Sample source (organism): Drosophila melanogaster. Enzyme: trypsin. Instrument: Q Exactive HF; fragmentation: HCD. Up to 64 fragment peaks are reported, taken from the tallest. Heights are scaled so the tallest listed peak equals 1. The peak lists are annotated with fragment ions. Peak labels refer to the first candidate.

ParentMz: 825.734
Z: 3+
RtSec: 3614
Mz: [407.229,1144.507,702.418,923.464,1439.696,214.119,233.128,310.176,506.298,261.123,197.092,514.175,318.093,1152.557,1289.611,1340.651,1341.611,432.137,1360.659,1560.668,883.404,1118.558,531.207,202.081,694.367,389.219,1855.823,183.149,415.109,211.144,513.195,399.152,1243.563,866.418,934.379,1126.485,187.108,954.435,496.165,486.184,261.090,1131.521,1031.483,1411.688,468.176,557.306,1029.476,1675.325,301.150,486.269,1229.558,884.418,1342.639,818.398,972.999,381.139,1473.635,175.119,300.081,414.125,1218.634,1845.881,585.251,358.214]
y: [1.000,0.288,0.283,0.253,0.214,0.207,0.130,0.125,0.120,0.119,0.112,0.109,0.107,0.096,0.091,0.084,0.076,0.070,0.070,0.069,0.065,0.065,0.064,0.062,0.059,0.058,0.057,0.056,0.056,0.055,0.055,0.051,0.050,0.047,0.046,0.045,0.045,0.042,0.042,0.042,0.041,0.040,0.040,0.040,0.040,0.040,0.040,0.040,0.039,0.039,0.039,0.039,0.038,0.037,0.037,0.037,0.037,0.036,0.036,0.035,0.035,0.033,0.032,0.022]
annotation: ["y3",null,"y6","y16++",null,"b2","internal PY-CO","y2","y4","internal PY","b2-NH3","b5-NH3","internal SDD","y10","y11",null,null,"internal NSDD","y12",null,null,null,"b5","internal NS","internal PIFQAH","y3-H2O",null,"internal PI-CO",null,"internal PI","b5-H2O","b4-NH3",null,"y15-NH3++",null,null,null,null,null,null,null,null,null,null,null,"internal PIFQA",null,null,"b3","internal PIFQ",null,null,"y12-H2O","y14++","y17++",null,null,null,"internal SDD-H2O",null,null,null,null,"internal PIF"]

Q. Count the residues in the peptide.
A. Peptide length = 22 residues.

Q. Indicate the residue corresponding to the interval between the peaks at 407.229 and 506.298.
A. The step is 99.069; valine (V) has residue mass 99.068 and matches it.

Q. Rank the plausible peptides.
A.
* VNSDDVPIFQAHGDYDPVVPYK (prob. 0.99)